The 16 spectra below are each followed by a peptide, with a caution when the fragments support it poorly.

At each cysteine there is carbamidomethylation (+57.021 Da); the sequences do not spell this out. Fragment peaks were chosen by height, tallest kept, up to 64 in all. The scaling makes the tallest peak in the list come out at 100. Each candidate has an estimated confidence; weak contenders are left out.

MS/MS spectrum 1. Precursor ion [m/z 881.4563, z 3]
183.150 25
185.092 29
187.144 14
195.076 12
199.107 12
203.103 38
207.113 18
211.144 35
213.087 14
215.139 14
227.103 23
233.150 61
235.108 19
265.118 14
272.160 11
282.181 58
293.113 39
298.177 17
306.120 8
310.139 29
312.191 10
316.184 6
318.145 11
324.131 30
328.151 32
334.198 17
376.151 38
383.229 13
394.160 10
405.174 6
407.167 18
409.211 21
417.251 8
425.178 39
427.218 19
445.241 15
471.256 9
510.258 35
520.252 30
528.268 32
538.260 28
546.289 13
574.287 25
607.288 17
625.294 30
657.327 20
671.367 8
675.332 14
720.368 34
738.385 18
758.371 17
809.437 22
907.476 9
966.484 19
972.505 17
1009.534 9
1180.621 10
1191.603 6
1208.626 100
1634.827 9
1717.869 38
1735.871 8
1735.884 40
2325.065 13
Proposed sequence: DAHTISLKENVPETVTPLAYETTI
Certainty: 65%
Other candidates: DAHTISLKENVPTEVTPLAYETTI (25%)
The peaks leave doubt about the order of one residue pair.
Assignments (top candidate): [(215.14, "y_2-H2O"), (233.15, "y_2"), (282.18, "internal PLA"), (298.18, "internal VTP"), (306.12, "b_3-H2O"), (310.14, "internal PET-H2O"), (312.19, "internal TPL"), (316.18, "y_3-H2O"), (324.13, "b_3"), (328.15, "internal PET"), (334.20, "y_3"), (376.15, "internal YET-H2O"), (383.23, "internal TPLA"), (394.16, "internal YET"), (407.17, "b_4-H2O"), (425.18, "b_4"), (427.22, "internal VPET"), (471.26, "internal KENV"), (520.25, "b_5-H2O"), (528.27, "internal PETVT"), (538.26, "b_5"), (574.29, "internal PLAYE"), (607.29, "b_6-H2O"), (625.29, "b_6"), (675.33, "internal PLAYET"), (720.37, "b_7-H2O"), (738.39, "b_7"), (907.48, "y_8"), (1009.53, "y_18²⁺"), (1191.60, "b_11-NH3"), (1208.63, "b_11"), (1634.83, "b_15"), (1717.87, "b_16-H2O"), (1735.88, "b_16")]

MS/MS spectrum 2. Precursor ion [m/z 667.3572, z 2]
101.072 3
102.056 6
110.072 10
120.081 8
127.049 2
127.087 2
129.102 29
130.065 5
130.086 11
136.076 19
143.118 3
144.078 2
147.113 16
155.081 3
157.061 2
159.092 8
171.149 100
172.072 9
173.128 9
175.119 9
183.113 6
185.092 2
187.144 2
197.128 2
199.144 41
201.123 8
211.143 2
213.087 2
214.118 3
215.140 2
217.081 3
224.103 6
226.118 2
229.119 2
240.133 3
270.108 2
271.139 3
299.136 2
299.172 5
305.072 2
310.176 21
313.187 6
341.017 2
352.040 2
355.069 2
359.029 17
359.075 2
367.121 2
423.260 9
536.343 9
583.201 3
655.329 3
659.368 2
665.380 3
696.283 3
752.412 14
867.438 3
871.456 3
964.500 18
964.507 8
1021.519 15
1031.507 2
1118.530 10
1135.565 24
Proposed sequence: VVNGPDSELLYK
Certainty: 90%
Other candidates: none
PTMs: none
Calculated monoisotopic mass: 1332.6925 Da
Backbone bonds with an ion: 10 of 11
Assignments: [(102.06, "imm. E"), (127.09, "internal GP-CO"), (129.10, "y_1-H2O"), (130.09, "y_1-NH3"), (136.08, "imm. Y"), (144.08, "internal NG-CO"), (147.11, "y_1"), (155.08, "internal GP"), (171.15, "a_2"), (172.07, "internal NG"), (185.09, "internal PD-CO"), (199.14, "b_2"), (213.09, "internal PD"), (214.12, "internal VN"), (217.08, "internal SE"), (270.11, "internal GPD"), (271.14, "internal VNG"), (310.18, "y_2"), (313.19, "b_3"), (423.26, "y_3"), (536.34, "y_4"), (655.33, "internal PDSELL"), (665.38, "y_5"), (752.41, "y_6"), (867.44, "y_7"), (964.50, "y_8"), (1021.52, "y_9"), (1118.53, "y_10-NH3"), (1135.57, "y_10")]

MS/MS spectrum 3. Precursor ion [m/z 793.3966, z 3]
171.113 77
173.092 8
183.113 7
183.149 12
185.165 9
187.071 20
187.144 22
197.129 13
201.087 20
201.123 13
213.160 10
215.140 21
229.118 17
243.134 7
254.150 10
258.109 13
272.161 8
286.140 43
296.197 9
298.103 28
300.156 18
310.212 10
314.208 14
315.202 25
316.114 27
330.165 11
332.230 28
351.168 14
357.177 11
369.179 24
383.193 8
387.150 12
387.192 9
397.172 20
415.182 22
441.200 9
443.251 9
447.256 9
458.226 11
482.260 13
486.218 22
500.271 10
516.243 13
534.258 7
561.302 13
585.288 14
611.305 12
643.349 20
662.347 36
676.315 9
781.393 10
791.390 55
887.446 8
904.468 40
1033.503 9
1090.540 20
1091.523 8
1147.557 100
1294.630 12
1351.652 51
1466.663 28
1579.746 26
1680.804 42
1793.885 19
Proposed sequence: VAEGEVITLDGFGGEIETNDGKK
Certainty: 99%
Other candidates: none
PTMs: none
Calculated monoisotopic mass: 2377.1649 Da
Backbone bonds with an ion: 19 of 22
Assignments: [(171.11, "b_2"), (173.09, "internal AE-CO"), (185.17, "internal VI-CO"), (187.07, "internal EG"), (187.14, "internal IT-CO"), (197.13, "internal IT-H2O"), (201.09, "internal AE"), (201.12, "internal EV-CO"), (213.16, "internal VI"), (215.14, "internal IT"), (229.12, "internal EV"), (243.13, "internal EI"), (258.11, "internal AEG"), (272.16, "a_3"), (286.14, "internal GEV"), (296.20, "internal VIT-H2O"), (298.10, "internal EGE-H2O"), (300.16, "b_3"), (314.21, "internal VIT"), (315.20, "y_3-NH3"), (316.11, "internal EGE"), (330.17, "internal TLD"), (332.23, "y_3"), (357.18, "b_4"), (387.15, "internal AEGE"), (387.19, "y_7-H2O²⁺"), (415.18, "internal EGEV"), (443.25, "internal EVIT"), (447.26, "y_4"), (458.23, "a_5"), (486.22, "b_5"), (561.30, "y_5"), (585.29, "b_6"), (662.35, "y_6"), (791.39, "y_7"), (887.45, "y_8-NH3"), (904.47, "y_8"), (1033.50, "y_9"), (1090.54, "y_10"), (1147.56, "y_11"), (1294.63, "y_12"), (1351.65, "y_13"), (1466.66, "y_14"), (1579.75, "y_15"), (1680.80, "y_16"), (1793.89, "y_17")]

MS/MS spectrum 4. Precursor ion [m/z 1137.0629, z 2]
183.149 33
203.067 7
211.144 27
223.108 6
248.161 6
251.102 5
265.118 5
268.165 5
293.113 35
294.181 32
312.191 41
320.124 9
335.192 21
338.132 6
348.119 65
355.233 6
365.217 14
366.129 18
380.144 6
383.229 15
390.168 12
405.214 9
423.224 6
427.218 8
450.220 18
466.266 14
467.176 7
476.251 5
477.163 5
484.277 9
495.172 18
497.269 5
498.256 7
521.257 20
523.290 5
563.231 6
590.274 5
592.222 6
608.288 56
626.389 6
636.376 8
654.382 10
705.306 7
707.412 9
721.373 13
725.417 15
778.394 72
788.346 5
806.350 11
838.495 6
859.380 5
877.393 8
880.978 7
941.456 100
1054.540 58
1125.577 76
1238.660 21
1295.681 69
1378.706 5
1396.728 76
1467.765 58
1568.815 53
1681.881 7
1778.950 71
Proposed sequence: DSYEPLTATGLAIYGLSADSTK
Certainty: 99%
Other candidates: none
PTMs: none
Calculated monoisotopic mass: 2272.1111 Da
Backbone bonds with an ion: 19 of 21
Assignments: [(183.15, "internal PL-CO"), (203.07, "b_2"), (211.14, "internal PL"), (223.11, "internal SY-CO"), (248.16, "y_2"), (251.10, "internal SY"), (265.12, "internal YE-CO"), (293.11, "internal YE"), (294.18, "internal PLT-H2O"), (312.19, "internal PLT"), (335.19, "y_3"), (338.13, "a_3"), (348.12, "b_3-H2O"), (355.23, "internal GLAI"), (366.13, "b_3"), (380.14, "internal SYE"), (383.23, "internal PLTA"), (390.17, "internal YEP"), (405.21, "internal AIYG"), (450.22, "y_4"), (467.18, "a_4"), (477.16, "b_4-H2O"), (484.28, "internal PLTAT"), (495.17, "b_4"), (521.26, "y_5"), (590.27, "y_6-H2O"), (592.22, "b_5"), (608.29, "y_6"), (705.31, "b_6"), (721.37, "y_7"), (778.39, "y_8"), (788.35, "b_7-H2O"), (806.35, "b_7"), (859.38, "b_8-H2O"), (877.39, "b_8"), (880.98, "y_18-H2O²⁺"), (941.46, "y_9"), (1054.54, "y_10"), (1125.58, "y_11"), (1238.66, "y_12"), (1295.68, "y_13"), (1396.73, "y_14"), (1467.77, "y_15"), (1568.82, "y_16"), (1778.95, "y_18")]

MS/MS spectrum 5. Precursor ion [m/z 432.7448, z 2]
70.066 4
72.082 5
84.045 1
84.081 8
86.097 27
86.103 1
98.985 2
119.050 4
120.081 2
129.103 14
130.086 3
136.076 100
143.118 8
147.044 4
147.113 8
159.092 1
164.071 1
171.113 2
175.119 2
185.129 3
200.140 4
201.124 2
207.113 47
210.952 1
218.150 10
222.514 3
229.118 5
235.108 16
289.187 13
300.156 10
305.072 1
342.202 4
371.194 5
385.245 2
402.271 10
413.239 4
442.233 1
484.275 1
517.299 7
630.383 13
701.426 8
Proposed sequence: YALDIAAK
Certainty: 99%
Other candidates: none
PTMs: none
Calculated monoisotopic mass: 863.4753 Da
Backbone bonds with an ion: 7 of 7
Assignments: [(84.08, "imm. K-NH3"), (86.10, "imm. L/I"), (129.10, "y_1-H2O"), (130.09, "y_1-NH3"), (136.08, "imm. Y"), (147.11, "y_1"), (185.13, "internal AL"), (200.14, "y_2-H2O"), (201.12, "y_2-NH3"), (207.11, "a_2"), (218.15, "y_2"), (229.12, "internal LD"), (235.11, "b_2"), (289.19, "y_3"), (300.16, "internal ALD"), (342.20, "internal LDI"), (371.19, "internal DIAA"), (385.25, "y_4-NH3"), (402.27, "y_4"), (413.24, "internal ALDI"), (517.30, "y_5"), (630.38, "y_6"), (701.43, "y_7")]

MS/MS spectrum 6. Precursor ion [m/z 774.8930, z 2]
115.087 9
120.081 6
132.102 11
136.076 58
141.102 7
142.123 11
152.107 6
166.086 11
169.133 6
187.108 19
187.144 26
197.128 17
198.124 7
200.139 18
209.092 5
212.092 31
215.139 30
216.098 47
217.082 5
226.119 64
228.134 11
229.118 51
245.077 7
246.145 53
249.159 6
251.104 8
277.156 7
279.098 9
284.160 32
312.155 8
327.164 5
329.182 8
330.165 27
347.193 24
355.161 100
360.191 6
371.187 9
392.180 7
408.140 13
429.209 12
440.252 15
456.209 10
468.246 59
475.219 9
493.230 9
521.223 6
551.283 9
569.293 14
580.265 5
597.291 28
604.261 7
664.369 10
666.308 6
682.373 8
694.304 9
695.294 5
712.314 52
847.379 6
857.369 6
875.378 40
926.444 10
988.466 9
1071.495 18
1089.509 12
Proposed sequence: LTPQEIEDYLTNL
Certainty: 99%
Other candidates: none
PTMs: none
Calculated monoisotopic mass: 1547.7719 Da
Backbone bonds with an ion: 9 of 12
Assignments: [(132.10, "y_1"), (136.08, "imm. Y"), (187.14, "a_2"), (197.13, "b_2-H2O"), (215.14, "b_2"), (228.13, "y_2-H2O"), (229.12, "y_2-NH3"), (246.15, "y_2"), (327.16, "internal TPQ"), (329.18, "y_3-H2O"), (330.17, "y_3-NH3"), (347.19, "y_3"), (355.16, "internal PQE"), (392.18, "internal DYL"), (408.14, "internal EDY"), (440.25, "b_4"), (456.21, "internal TPQE"), (468.25, "internal PQEI"), (493.23, "internal DYLT"), (521.22, "internal IEDY"), (551.28, "b_5-H2O"), (569.29, "b_5"), (597.29, "internal PQEIE"), (664.37, "b_6-H2O"), (682.37, "b_6"), (712.31, "internal PQEIED"), (926.44, "b_8"), (1071.50, "b_9-H2O"), (1089.51, "b_9")]

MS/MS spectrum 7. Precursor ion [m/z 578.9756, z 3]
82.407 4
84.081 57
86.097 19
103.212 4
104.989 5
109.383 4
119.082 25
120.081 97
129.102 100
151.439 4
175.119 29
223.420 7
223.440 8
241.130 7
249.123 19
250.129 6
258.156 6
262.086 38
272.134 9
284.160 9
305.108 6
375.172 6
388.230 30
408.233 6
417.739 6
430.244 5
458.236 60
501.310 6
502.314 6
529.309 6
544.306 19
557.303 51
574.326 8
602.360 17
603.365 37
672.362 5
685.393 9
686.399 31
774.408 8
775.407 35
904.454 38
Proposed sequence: TRAEVKFEGDTLVNR
Certainty: 99%
Other candidates: none
PTMs: none
Calculated monoisotopic mass: 1733.9060 Da
Backbone bonds with an ion: 9 of 14
Assignments: [(84.08, "imm. K-NH3"), (86.10, "imm. L/I"), (120.08, "imm. F"), (175.12, "y_1"), (241.13, "b_2-NH3"), (258.16, "b_2"), (272.13, "y_2-NH3"), (388.23, "y_3"), (458.24, "b_4"), (501.31, "y_4"), (529.31, "a_5"), (557.30, "b_5"), (602.36, "y_5"), (685.39, "b_6"), (774.41, "y_7")]

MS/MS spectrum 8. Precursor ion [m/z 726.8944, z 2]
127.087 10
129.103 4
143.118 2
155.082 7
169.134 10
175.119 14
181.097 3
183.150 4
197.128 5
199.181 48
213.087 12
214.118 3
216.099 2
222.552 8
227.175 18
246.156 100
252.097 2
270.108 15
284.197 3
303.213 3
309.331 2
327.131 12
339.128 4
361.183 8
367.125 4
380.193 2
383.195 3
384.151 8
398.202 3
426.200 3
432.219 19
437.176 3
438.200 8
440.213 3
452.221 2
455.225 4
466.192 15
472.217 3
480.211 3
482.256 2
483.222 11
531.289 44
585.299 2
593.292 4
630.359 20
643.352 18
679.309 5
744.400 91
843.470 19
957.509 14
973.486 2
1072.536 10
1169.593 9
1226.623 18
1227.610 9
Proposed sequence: LLGPDNVNVVADAR
Certainty: 99%
Other candidates: none
PTMs: none
Calculated monoisotopic mass: 1451.7732 Da
Backbone bonds with an ion: 12 of 13
Assignments: [(127.09, "internal GP-CO"), (155.08, "internal GP"), (175.12, "y_1"), (199.18, "a_2"), (213.09, "internal PD"), (214.12, "internal NV"), (227.18, "b_2"), (246.16, "y_2"), (270.11, "internal GPD"), (284.20, "b_3"), (327.13, "internal PDN"), (361.18, "y_3"), (383.20, "internal LGPD"), (384.15, "internal GPDN"), (426.20, "internal PDNV"), (432.22, "y_4"), (531.29, "y_5"), (585.30, "y_11²⁺"), (593.29, "b_6-NH3"), (630.36, "y_6"), (744.40, "y_7"), (843.47, "y_8"), (957.51, "y_9"), (1072.54, "y_10"), (1169.59, "y_11"), (1226.62, "y_12")]

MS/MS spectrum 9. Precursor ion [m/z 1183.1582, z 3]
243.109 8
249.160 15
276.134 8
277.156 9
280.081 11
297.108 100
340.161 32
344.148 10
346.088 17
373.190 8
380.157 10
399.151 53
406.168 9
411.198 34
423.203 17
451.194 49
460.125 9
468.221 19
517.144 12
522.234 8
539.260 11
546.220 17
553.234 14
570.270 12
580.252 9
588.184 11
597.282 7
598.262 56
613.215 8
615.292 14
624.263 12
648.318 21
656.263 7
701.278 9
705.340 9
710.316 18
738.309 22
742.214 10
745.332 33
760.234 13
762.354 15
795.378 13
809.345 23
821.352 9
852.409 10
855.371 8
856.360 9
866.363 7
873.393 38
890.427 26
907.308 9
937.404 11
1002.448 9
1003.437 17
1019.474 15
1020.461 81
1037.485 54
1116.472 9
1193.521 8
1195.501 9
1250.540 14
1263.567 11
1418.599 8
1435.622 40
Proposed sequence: NAGPGAFFQFPEGDPGANAGAGNSFGDAGNDDDLYD
Certainty: 90%
Other candidates: none
PTMs: none
Calculated monoisotopic mass: 3546.4509 Da
Backbone bonds with an ion: 10 of 35
Assignments: [(243.11, "b_3"), (249.16, "internal LY-CO"), (276.13, "internal FQ"), (277.16, "internal LY"), (297.11, "y_2"), (340.16, "b_4"), (344.15, "internal DDL"), (346.09, "internal DDD"), (380.16, "b_5-NH3"), (399.15, "internal PEGD"), (411.20, "internal PGANA"), (423.20, "internal FFQ"), (451.19, "b_6-NH3"), (468.22, "b_6"), (570.27, "internal FFQF"), (597.28, "b_7-H2O"), (598.26, "b_7-NH3"), (615.29, "b_7"), (648.32, "internal PGAFFQ"), (745.33, "b_8-NH3"), (762.35, "b_8"), (873.39, "b_9-NH3"), (890.43, "b_9"), (1019.47, "b_10-H2O"), (1020.46, "b_10-NH3"), (1037.49, "b_10"), (1263.57, "b_12"), (1418.60, "b_14-NH3"), (1435.62, "b_14")]

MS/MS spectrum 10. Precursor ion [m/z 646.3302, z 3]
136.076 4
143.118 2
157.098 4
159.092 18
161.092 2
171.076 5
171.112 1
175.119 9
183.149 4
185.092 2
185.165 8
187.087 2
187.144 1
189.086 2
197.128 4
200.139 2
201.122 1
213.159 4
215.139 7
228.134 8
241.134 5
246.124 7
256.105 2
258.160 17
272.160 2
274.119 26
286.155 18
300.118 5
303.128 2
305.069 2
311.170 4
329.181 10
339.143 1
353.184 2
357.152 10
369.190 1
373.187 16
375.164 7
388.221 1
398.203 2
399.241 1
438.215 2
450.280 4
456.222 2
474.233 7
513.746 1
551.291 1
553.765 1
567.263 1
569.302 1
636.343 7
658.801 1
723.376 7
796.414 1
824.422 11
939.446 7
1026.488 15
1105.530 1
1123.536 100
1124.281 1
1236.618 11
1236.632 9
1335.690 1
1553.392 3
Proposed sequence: GGITSWVLPSDTSGEFKR
Certainty: 99%
Other candidates: none
PTMs: none
Calculated monoisotopic mass: 1935.9690 Da
Backbone bonds with an ion: 12 of 17
Assignments: [(143.12, "internal GI-CO"), (157.10, "internal PS-CO"), (159.09, "imm. W"), (161.09, "internal TS-CO"), (171.08, "internal TS-H2O"), (171.11, "internal GI"), (175.12, "y_1"), (185.09, "internal PS"), (185.17, "internal VL-CO"), (187.14, "internal IT-CO"), (189.09, "internal TS"), (197.13, "internal IT-H2O"), (200.14, "a_3"), (213.16, "internal VL"), (215.14, "internal IT"), (228.13, "b_3"), (246.12, "internal SW-CO"), (258.16, "internal WV-CO"), (272.16, "internal GIT"), (274.12, "internal SW"), (286.16, "internal WV"), (300.12, "internal PSD"), (311.17, "b_4-H2O"), (329.18, "b_4"), (353.18, "y_6-H2O²⁺"), (357.15, "internal TSW-H2O"), (373.19, "internal SWV"), (375.16, "internal TSW"), (398.20, "b_5-H2O"), (399.24, "internal WVL"), (450.28, "y_3"), (474.23, "internal TSWV"), (513.75, "y_9²⁺"), (553.77, "y_10-NH3²⁺"), (636.34, "y_5"), (723.38, "y_6"), (824.42, "y_7"), (939.45, "y_8"), (1026.49, "y_9"), (1105.53, "y_10-H2O"), (1123.54, "y_10"), (1236.62, "y_11"), (1335.69, "y_12")]

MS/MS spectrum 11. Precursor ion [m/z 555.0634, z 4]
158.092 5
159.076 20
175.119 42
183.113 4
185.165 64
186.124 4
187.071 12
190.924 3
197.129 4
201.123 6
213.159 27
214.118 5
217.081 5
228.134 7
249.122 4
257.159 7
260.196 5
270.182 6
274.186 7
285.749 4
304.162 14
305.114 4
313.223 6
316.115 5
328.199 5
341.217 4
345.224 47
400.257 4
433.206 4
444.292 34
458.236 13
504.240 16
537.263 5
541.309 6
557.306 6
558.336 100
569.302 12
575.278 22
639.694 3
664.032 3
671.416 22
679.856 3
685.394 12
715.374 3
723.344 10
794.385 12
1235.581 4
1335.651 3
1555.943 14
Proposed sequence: IVGASKPHEQELSAVINVAVR
Certainty: 90%
Other candidates: none
PTMs: none
Calculated monoisotopic mass: 2216.2277 Da
Backbone bonds with an ion: 9 of 20
Assignments: [(158.09, "y_1-NH3"), (159.08, "internal AS"), (175.12, "y_1"), (183.11, "internal LS-H2O"), (185.17, "a_2"), (186.12, "internal NV-CO"), (201.12, "internal LS"), (213.16, "b_2"), (214.12, "internal NV"), (228.13, "internal IN"), (257.16, "y_2-NH3"), (270.18, "b_3"), (274.19, "y_2"), (313.22, "a_4"), (328.20, "y_3-NH3"), (341.22, "b_4"), (345.22, "y_3"), (444.29, "y_4"), (541.31, "y_5-NH3"), (558.34, "y_5"), (671.42, "y_6"), (679.86, "b_13-H2O²⁺"), (715.37, "b_14-H2O²⁺")]

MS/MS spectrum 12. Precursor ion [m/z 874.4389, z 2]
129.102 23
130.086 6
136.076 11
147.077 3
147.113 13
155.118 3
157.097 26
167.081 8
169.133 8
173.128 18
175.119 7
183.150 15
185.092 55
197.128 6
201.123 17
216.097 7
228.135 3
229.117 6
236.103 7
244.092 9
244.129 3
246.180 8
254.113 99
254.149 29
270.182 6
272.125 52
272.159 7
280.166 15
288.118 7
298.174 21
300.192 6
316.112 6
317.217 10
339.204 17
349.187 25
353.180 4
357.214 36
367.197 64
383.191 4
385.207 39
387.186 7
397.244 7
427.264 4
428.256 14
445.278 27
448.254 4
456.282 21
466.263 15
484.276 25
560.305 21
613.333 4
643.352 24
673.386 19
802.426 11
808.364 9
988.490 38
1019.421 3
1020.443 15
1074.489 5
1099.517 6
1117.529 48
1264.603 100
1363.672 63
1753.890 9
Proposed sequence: SPSIVFEDAELDQAVK
Certainty: 99%
Other candidates: none
PTMs: none
Calculated monoisotopic mass: 1746.8676 Da
Backbone bonds with an ion: 13 of 15
Assignments: [(129.10, "y_1-H2O"), (130.09, "y_1-NH3"), (147.11, "y_1"), (157.10, "a_2"), (167.08, "b_2-H2O"), (173.13, "internal SI-CO"), (185.09, "b_2"), (201.12, "internal SI"), (216.10, "internal DQ-CO"), (229.12, "internal LD"), (244.09, "internal DQ"), (244.13, "a_3"), (246.18, "y_2"), (254.11, "b_3-H2O"), (272.13, "b_3"), (280.17, "internal PSI-H2O"), (298.17, "internal PSI"), (300.19, "y_3-NH3"), (316.11, "internal EDA"), (317.22, "y_3"), (357.21, "a_4"), (367.20, "b_4-H2O"), (385.21, "b_4"), (397.24, "internal PSIV"), (427.26, "y_4-H2O"), (445.28, "y_4"), (456.28, "a_5"), (466.26, "b_5-H2O"), (484.28, "b_5"), (560.31, "y_5"), (613.33, "b_6-H2O"), (673.39, "y_6"), (802.43, "y_7"), (988.49, "y_9"), (1099.52, "y_10-H2O"), (1117.53, "y_10"), (1264.60, "y_11"), (1363.67, "y_12")]

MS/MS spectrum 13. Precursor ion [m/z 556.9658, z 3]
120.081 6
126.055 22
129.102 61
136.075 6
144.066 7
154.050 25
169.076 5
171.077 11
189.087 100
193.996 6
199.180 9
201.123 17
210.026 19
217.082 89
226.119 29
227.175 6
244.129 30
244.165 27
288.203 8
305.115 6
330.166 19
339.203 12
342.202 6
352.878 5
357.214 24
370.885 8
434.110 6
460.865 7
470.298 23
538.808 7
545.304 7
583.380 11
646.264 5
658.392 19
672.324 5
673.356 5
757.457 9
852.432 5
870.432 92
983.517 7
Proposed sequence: SELLDKIPTDQGQPK
Certainty: 90%
Other candidates: none
PTMs: none
Calculated monoisotopic mass: 1667.8730 Da
Backbone bonds with an ion: 5 of 14
Assignments: [(129.10, "y_1-H2O"), (189.09, "a_2"), (199.18, "internal LL-CO"), (217.08, "b_2"), (226.12, "internal QP"), (227.18, "internal LL"), (244.13, "internal DK"), (244.17, "y_2"), (330.17, "b_3"), (342.20, "internal LLD"), (357.21, "internal LDK"), (470.30, "internal LLDK"), (870.43, "y_8"), (983.52, "y_9")]

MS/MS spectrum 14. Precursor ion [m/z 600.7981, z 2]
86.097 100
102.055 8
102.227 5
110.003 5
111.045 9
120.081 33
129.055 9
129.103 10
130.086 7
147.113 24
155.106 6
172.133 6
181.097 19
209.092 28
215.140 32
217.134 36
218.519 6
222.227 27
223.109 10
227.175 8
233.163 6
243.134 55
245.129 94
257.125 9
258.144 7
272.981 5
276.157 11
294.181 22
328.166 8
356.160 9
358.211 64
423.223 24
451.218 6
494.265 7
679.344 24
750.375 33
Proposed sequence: (-17.03)-QPLEAGQAFEK
Certainty: 99%
Other candidates: none
PTMs: cyclisation to pyroglutamate on the N-terminus
Calculated monoisotopic mass: 1199.5823 Da
Backbone bonds with an ion: 7 of 10
Assignments: [(86.10, "imm. L/I"), (102.06, "imm. E"), (120.08, "imm. F"), (129.10, "y_1-H2O"), (130.09, "y_1-NH3"), (147.11, "y_1"), (181.10, "a_2"), (209.09, "b_2"), (215.14, "internal LE-CO"), (243.13, "internal LE"), (257.13, "internal AGQ"), (258.14, "y_2-H2O"), (276.16, "y_2"), (294.18, "a_3"), (423.22, "y_3"), (451.22, "b_4"), (494.27, "y_4"), (679.34, "y_6"), (750.38, "y_7")]

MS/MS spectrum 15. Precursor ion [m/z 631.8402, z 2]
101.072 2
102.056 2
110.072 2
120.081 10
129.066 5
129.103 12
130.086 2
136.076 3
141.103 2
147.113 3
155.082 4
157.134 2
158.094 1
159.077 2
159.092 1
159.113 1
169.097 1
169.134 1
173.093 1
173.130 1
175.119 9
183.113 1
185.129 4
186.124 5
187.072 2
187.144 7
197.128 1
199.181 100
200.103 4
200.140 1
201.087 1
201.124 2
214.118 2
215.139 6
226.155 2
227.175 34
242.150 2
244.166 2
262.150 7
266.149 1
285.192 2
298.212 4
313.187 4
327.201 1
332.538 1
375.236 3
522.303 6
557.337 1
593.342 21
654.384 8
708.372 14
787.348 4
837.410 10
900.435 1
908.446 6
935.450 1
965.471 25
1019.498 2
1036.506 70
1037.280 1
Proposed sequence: LIAGAEDAFISR
Certainty: 99%
Other candidates: none
PTMs: none
Calculated monoisotopic mass: 1261.6667 Da
Backbone bonds with an ion: 10 of 11
Assignments: [(101.07, "internal AG-CO"), (102.06, "imm. E"), (120.08, "imm. F"), (129.07, "internal AG"), (157.13, "internal IA-CO"), (158.09, "y_1-NH3"), (159.08, "internal DA-CO"), (173.09, "internal AE-CO"), (173.13, "internal IS-CO"), (175.12, "y_1"), (183.11, "internal IS-H2O"), (185.13, "internal IA"), (187.07, "internal DA"), (199.18, "a_2"), (200.10, "internal AGA"), (201.09, "internal AE"), (201.12, "internal IS"), (227.18, "b_2"), (242.15, "internal IAG"), (262.15, "y_2"), (298.21, "b_3"), (313.19, "internal IAGA"), (375.24, "y_3"), (522.30, "y_4"), (593.34, "y_5"), (708.37, "y_6"), (837.41, "y_7"), (908.45, "y_8"), (965.47, "y_9"), (1036.51, "y_10")]

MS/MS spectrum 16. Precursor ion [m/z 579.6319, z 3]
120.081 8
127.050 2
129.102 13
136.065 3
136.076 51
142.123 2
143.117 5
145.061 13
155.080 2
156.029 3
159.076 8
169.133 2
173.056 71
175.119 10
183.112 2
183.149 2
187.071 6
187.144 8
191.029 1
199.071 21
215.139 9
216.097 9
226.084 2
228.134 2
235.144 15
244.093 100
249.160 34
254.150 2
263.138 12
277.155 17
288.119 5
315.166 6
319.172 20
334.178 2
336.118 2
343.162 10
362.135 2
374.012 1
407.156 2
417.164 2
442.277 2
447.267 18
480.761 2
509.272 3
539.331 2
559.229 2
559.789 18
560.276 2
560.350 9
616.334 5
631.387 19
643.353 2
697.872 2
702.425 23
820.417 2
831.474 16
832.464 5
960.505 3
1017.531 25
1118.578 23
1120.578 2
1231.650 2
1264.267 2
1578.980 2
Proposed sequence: DGAVYLTGEEAAIKGSR
Certainty: 99%
Other candidates: none
PTMs: none
Calculated monoisotopic mass: 1735.8741 Da
Backbone bonds with an ion: 14 of 16
Assignments: [(136.08, "imm. Y"), (145.06, "a_2"), (159.08, "internal TG"), (173.06, "b_2"), (175.12, "y_1"), (187.07, "internal GE"), (187.14, "internal LT-CO"), (215.14, "internal LT"), (216.10, "a_3"), (226.08, "b_3-H2O"), (228.13, "internal GAV"), (235.14, "internal VY-CO"), (244.09, "b_3"), (249.16, "internal YL-CO"), (263.14, "internal VY"), (277.16, "internal YL"), (288.12, "internal TGE"), (315.17, "a_4"), (319.17, "y_3"), (334.18, "internal AVY"), (343.16, "b_4"), (417.16, "internal TGEE"), (447.27, "y_4"), (480.76, "y_9²⁺"), (509.27, "y_10²⁺"), (559.79, "y_11²⁺"), (560.35, "y_5"), (616.33, "y_12²⁺"), (631.39, "y_6"), (697.87, "y_13²⁺"), (702.43, "y_7"), (831.47, "y_8"), (960.51, "y_9"), (1017.53, "y_10"), (1118.58, "y_11"), (1231.65, "y_12")]

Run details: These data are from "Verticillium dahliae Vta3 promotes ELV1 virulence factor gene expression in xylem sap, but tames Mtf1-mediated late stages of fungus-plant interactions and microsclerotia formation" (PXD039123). In terms of species, the sample is from Verticillium dahliae JR2. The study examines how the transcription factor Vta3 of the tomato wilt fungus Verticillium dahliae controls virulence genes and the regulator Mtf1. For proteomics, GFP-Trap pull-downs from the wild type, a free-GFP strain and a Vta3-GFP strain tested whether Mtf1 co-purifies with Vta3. The sample was digested using trypsin. The spectra were recorded on Q Exactive HF. Note that fragments of known charge are reported as if singly charged.